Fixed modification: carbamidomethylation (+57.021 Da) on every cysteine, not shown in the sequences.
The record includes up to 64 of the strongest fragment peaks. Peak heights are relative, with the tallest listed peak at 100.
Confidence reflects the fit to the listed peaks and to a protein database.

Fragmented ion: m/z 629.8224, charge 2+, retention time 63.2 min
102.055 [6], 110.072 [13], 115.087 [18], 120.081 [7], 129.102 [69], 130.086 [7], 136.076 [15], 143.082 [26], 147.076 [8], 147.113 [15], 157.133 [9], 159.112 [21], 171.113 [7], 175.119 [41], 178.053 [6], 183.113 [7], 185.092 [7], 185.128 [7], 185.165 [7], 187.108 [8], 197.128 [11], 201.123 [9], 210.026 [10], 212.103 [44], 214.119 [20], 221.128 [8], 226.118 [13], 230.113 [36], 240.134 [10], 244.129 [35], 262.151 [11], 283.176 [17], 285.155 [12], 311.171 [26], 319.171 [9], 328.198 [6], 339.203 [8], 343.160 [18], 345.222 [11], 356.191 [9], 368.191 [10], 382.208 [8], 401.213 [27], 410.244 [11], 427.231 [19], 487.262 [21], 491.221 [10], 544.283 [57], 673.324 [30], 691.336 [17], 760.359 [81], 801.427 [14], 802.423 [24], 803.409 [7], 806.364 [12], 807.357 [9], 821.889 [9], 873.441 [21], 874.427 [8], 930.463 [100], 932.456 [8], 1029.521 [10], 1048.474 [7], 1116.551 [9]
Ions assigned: 175.119 y1 +R | 262.151 y2 +S | 319.171 y3 +G | 487.262 y5 +PA | 544.283 y6 +G | 673.324 y7 +E | 760.359 y8 +S | 873.441 y9 +L | 930.463 y10 +G | 1029.521 y11 +V | 143.082 b2 +AA | 230.113 b3 +S | 212.103 b3-18 | 311.171 b4-18 | 368.191 b5-18 | 115.087 a2 | 159.112 int SV-28 | 171.113 int GL | 183.113 int LS-18 | 187.108 int SV | 201.123 int LS | 226.118 int GPA | 244.129 int SVG | 102.055 E immonium
Suggested sequence: AASVGLSEGPAGSR [very high, 99%]
PTMs: none
Error: -0.9 ppm
Intensity explained: 56%
Backbone bonds with an ion: 11 of 13
Precursor neutral mass: 1257.630 Da

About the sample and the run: In terms of species, the sample is from Homo sapiens. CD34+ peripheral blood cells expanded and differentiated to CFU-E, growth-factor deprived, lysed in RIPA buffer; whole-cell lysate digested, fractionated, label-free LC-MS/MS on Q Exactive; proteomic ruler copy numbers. For these spectra the fragmentation method was HCD.